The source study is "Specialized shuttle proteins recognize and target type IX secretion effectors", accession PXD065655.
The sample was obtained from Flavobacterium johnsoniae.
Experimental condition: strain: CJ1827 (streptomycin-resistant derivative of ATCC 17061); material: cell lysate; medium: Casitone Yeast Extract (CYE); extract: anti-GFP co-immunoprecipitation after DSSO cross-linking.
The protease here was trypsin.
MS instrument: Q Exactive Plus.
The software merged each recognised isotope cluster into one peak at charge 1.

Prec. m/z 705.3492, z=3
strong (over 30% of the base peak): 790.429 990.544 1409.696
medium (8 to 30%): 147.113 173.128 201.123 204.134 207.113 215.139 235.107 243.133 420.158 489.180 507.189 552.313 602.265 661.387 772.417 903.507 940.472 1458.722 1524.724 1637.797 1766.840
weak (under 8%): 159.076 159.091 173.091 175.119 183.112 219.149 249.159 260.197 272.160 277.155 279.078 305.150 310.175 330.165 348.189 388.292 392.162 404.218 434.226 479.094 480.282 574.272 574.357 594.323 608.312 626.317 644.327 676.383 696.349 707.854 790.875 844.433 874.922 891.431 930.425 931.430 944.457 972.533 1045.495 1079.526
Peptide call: SFIEISDDKED(+57.02)AINYLGK
Confidence: 0.35
Next best: SFIEISDDKE(+57.02)DAINYLGK, probability 0.30; something unlisted, probability 0.35
Neutral mass: 2113.026 Da
Peaks accounted for, taking the likeliest candidate:
147.11: y1
204.13: y2
207.11: a2
235.11: b2
330.17: EIS internal
348.19: b3
480.28: y4
594.32: y5
874.92: y15-H2O^2
940.47: y16^2
1079.53: y9
1524.72: y13
1637.80: y14
1766.84: y15